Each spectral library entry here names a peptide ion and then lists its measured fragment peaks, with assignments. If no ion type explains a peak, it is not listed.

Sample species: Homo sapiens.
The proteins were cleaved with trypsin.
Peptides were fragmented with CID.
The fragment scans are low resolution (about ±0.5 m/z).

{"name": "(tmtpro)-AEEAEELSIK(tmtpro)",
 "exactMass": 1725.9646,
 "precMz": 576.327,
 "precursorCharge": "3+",
 "mz": [417.70,451.35,452.32,482.23,538.77,564.43,565.40,570.35,582.29,629.81,634.32,638.80,651.45,652.42,705.37,834.40,835.33,963.45,964.42,1145.57,1146.60],
 "intensity": [50,999,135,168,197,206,36,30,74,767,26,242,139,30,42,85,19,93,34,70,20],
 "annotation": ["b5 2+","y1","y1 isotope","b6 2+","b7 2+","y2","y2 isotope","precursor-H2O 3+","b8 2+","b9-H2O 2+","b3","b9 2+","y3","y3 isotope","b4","b5","b5 isotope","b6","b6 isotope","b8-H2O","b8-H2O isotope"]}
Certainty: almost certain

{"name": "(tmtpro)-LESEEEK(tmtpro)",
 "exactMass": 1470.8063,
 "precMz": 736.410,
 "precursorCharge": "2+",
 "mz": [390.32,418.36,451.35,452.30,547.39,580.35,692.44,693.53,709.41,727.41,763.45,838.44,892.50,925.48,1021.50,1036.53,1054.58],
 "intensity": [132,243,463,133,347,209,999,285,183,408,152,101,199,335,260,121,329],
 "annotation": ["a1","b1","y1","y1 isotope","b2","y2","y3-NH3","y3-NH3 isotope","y3","precursor-H2O 2+","b4","y4","b5","y5","b6","y6-H2O","y6"]}
Certainty: almost certain

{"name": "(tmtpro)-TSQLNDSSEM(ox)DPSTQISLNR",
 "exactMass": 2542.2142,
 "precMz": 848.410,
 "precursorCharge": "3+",
 "mz": [289.15,489.28,490.25,508.28,602.35,639.35,730.46,734.46,747.32,804.47,820.47,830.48,831.48,832.42,963.48,1015.60,1016.53,1027.97,1050.58,1118.96,1130.57,1137.55,1266.62,1528.66],
 "intensity": [105,519,107,108,159,95,146,130,113,160,130,999,498,90,139,320,98,664,135,105,158,101,118,157],
 "annotation": ["y2","y4","y4 isotope","y9 2+","y5","y11 2+","y6","b4","y13 2+","b12-H2O 2+","a5","b5-H2O","y7","y7 isotope","b6","y9","y9 isotope","b16 2+","b7","b18-H2O 2+","y10","b8","b9","b11"]}
Certainty: almost certain